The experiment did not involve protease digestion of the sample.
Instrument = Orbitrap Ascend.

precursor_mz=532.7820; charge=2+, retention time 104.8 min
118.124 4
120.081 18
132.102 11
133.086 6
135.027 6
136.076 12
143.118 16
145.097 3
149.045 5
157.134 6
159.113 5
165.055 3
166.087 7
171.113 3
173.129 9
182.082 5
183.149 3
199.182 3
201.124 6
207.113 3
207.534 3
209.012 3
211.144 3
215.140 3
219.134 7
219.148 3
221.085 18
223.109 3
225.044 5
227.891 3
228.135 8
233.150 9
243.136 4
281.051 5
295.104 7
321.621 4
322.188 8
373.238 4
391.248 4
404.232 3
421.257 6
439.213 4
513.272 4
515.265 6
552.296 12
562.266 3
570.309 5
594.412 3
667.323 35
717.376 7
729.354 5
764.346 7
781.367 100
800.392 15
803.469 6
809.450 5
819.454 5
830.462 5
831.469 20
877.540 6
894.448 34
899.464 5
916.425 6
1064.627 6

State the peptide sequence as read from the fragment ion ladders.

Precursor m/z = 532.7820, charge = 2+, neutral mass = 1063.549 Da.

The y series goes from the C-terminus, and its starting value is water plus a proton (19.018):
y1 166.087: +147.069 = F
y2 322.188: +156.101 = R
y3 421.257: +99.069 = V
y4 552.296: +131.039 = M
y5 667.323: +115.027 = D
y6 781.367: +114.044 = N
y7 894.448: +113.081 = L/I
Subtract the last y ion from the whole peptide (MH+): 170.11 = tentatively A + V, or G + L/I, order unknown

Start at 1.007 (a proton) and follow the b series from the N-terminus:
b2 171.113: +170.106 = tentatively A + V, or G + L/I, order unknown
b(n) 513.272: +342.159 = a gap, left open

That gives [gap 170.106]LNDMVRF; these steps do not settle the rest. Any L could be I.

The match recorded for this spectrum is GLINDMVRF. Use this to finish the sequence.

GL accounts for the 170.106 gap (calc. 170.106).
The whole peptide comes to 1063.548 Da, against 1063.549 measured.

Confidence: almost certain, 99%
Labelled peaks: 120.081 (F immonium) | 143.118 (a(2)) | 166.087 (y(1)) | 171.113 (b(2)) | 228.135 (int IN) | 322.188 (y(2)) | 404.232 (y(3)-NH3) | 421.257 (y(3)) | 439.213 (y(7)-NH3(2+)) | 513.272 (b(5)) | 552.296 (y(4)) | 667.323 (y(5)) | 764.346 (y(6)-NH3) | 781.367 (y(6)) | 894.448 (y(7))